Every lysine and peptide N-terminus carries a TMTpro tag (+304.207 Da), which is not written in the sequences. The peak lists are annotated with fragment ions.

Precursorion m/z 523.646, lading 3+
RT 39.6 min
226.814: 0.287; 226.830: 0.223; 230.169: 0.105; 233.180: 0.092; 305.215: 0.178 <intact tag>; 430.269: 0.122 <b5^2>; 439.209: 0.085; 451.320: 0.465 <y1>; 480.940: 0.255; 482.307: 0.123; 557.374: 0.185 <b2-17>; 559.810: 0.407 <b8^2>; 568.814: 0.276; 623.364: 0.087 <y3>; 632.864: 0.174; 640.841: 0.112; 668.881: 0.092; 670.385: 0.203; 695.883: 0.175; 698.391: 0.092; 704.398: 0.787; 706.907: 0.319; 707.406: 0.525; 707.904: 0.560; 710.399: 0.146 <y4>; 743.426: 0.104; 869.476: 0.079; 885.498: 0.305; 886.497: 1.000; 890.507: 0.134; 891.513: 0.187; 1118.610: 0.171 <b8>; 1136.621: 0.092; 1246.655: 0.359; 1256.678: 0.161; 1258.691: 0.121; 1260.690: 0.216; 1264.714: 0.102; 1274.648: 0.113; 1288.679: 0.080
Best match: RIVGESGDK
Probability: 0.90
Not ruled out: none in contention
Theoretical neutral mass: 1567.9179 Da; Matched intensity: 19%

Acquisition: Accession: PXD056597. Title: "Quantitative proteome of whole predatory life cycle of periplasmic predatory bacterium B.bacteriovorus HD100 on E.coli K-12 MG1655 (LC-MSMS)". Organism(s): Bdellovibrio bacteriovorus HD100. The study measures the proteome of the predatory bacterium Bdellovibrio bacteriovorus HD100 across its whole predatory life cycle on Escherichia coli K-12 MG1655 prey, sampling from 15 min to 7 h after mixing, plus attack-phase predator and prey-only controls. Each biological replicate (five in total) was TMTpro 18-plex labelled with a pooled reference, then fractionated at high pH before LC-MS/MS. Cell pellets boiled in SDS/DTT, SP3 cleanup, trypsin digestion, TMTpro 18-plex labelling with pooled reference, high-pH reversed-phase prefractionation into 9 pools, nano-LC C18 DDA on Orbitrap with HCD. Recorded for this sample: strain: HD100 and K-12 MG1655; material: cell pellet; genotype: wild type; medium: Ca/HEPES buffer. Protease used: trypsin. Instrument: Orbitrap Fusion Lumos.